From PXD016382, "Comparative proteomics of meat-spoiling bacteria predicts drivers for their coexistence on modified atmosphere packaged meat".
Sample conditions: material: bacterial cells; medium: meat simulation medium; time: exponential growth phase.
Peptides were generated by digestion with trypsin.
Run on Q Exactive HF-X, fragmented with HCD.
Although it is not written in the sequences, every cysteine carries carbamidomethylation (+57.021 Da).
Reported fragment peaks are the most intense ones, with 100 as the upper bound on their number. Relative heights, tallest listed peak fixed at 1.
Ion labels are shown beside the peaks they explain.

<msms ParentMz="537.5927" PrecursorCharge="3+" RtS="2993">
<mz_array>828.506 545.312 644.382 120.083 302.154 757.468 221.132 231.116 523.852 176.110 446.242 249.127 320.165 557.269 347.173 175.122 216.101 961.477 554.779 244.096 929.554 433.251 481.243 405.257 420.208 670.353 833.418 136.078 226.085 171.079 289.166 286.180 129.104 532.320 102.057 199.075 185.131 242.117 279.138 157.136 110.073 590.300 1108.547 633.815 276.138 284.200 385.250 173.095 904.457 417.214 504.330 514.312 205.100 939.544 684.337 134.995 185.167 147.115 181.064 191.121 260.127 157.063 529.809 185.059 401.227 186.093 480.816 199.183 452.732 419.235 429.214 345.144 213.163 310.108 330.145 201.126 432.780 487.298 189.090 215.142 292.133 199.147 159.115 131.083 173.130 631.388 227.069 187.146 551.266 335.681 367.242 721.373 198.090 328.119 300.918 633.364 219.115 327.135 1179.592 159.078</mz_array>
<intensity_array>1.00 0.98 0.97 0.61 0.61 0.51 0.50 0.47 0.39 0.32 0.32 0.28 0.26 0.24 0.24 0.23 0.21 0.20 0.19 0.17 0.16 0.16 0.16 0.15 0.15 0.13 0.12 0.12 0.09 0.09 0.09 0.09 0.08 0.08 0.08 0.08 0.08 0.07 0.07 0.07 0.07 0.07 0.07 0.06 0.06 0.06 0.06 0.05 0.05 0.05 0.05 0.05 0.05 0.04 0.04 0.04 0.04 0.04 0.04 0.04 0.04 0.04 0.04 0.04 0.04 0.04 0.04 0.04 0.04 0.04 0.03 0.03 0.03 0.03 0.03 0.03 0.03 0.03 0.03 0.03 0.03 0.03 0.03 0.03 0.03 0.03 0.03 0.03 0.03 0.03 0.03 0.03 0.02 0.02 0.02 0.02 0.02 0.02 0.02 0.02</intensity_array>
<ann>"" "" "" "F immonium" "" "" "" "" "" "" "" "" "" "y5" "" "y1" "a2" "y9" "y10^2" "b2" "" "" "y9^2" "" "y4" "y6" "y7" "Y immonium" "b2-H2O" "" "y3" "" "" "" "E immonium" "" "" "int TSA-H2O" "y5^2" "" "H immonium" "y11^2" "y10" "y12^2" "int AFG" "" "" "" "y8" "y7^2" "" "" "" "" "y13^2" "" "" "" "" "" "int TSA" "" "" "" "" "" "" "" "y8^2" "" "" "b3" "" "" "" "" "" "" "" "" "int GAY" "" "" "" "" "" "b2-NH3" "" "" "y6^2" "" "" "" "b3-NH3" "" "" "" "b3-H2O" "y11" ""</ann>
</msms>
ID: NETSAFGAYLHMGGR, probability 0.99
Modifications: none
Molecular formula: C69H103N21O22S
Error: +15.8 ppm
Cleavages seen: 12 of 14
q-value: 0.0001
From protein: Elongation factor Ts (tsf, A0A1D2K631)
Organism: Brochothrix thermosphacta